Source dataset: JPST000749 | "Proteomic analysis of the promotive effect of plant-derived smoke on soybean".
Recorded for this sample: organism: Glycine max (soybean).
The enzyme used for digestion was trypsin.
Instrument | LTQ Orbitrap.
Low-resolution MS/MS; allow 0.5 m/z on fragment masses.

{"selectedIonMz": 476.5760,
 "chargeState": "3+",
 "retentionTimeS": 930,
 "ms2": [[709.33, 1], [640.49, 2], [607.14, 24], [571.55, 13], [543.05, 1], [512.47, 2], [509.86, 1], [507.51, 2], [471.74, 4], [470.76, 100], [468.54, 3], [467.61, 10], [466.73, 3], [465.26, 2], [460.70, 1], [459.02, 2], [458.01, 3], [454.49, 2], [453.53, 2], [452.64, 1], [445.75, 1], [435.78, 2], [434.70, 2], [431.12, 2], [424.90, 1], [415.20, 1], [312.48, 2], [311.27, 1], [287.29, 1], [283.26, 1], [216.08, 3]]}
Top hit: NTAGAANHQAVAFR
How sure: 0.90
Elemental formula: C60H94N22O19
Calculated mass: 1426.7066 Da
Precursor neutral mass: 1426.706 Da
Explained peaks:
| m/z | ion |
|---|---|
| 507.51 | y9++ |
| 571.55 | y11++ |
| 607.14 | y12++ |
| 216.08 | b2 |
| 470.76 | parent-H2O+++ |